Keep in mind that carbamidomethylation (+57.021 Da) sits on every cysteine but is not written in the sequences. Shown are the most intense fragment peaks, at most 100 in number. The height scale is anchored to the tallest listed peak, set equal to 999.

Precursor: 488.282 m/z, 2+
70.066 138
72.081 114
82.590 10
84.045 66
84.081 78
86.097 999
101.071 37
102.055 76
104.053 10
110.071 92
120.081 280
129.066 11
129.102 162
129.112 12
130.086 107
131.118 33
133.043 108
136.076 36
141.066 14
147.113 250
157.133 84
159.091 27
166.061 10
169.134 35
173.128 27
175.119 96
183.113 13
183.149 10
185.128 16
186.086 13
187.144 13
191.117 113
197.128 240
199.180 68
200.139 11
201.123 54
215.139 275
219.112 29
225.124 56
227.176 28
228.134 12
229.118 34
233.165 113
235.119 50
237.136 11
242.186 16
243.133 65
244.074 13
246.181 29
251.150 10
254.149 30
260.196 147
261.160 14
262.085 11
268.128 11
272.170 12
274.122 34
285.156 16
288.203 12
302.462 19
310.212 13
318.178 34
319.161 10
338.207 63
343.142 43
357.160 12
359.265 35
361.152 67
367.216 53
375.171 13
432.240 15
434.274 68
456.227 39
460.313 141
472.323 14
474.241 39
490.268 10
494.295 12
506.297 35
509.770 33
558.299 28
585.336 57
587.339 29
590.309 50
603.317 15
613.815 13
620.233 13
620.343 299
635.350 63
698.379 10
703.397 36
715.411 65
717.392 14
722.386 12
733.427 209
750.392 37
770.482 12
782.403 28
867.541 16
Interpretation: ELLCTVLK, firm
Formula: C43H78N10O13S
Calculated mass: 974.5471 Da
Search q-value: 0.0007
Protein match: Eukaryotic translation initiation factor 5A (100115070, K7IUS7)
Organism: Nasonia vitripennis
Measured neutral mass: 974.549 Da
Residues whose order the peaks leave open: E1-L2
Identified fragments: y1 147.113, y2 260.196, y3 359.265, y4 460.313, y5 620.343, y6 733.427, y6(2+) 367.216, b2 243.133, y1-H2O 129.102, y1-NH3 130.086, y2-H2O 242.186, y5-NH3 603.317, y6-H2O 715.411, b2-H2O 225.124, b3-H2O 338.207, a1 102.055, a2 215.139, int. TV-CO 173.128, int. TV-H2O 183.113, int. LL-CO 199.180, int. TV 201.123, int. LL 227.176, int. CT-H2O 244.074, int. CT 262.085, int. LC 274.122, int. CTV-H2O 343.142, int. LCT-H2O 357.160, int. CTV 361.152, int. LCT 375.171, V immonium 72.081, E-H2O immonium 84.045, K-NH3 immonium 84.081, L/I immonium 86.097, C(cam) immonium 133.043

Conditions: Sample source (organism): Nasonia vitripennis. Peptides were produced with trypsin as the protease. Spectra from Q Exactive HF.